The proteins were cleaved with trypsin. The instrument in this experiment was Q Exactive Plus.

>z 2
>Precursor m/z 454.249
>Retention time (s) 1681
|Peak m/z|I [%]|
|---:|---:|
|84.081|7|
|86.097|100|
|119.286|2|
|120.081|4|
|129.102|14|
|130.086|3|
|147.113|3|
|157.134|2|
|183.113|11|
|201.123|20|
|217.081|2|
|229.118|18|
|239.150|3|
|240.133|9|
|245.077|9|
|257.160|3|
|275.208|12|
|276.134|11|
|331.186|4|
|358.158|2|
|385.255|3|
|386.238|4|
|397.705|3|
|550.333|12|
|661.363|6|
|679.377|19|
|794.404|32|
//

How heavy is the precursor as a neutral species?
That works out to 906.483 Da: (m/z − 1.00728) × 2.

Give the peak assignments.
  147.113 y1
  275.208 y2
  550.333 y4
  679.377 y5
  794.404 y6
  397.705 y6++
  229.118 b2
  358.158 b3
  129.102 y1-H2O
  130.086 y1-NH3
  385.255 y3-H2O
  386.238 y3-NH3
  661.363 y5-H2O
  331.186 y5-H2O++
  201.123 a2
  217.081 internal DE-CO
  245.077 internal DE
  257.160 internal QK
  276.134 internal FQ
  84.081 imm(K-NH3)
  86.097 imm(L/I)
  120.081 imm(F)

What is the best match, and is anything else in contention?
LDEFQKK (confidence 99%)

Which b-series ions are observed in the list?
b2 and b3.

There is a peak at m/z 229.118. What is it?
Ion: b2. m/z: 229.118. Corresponds to the first 2 residues (LD), charge 1+.

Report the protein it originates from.
Apolipoprotein A-I (APOA1, P15497, Bos taurus), residues 124 to 130.

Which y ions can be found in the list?
y1, y2, y4, y5 and y6.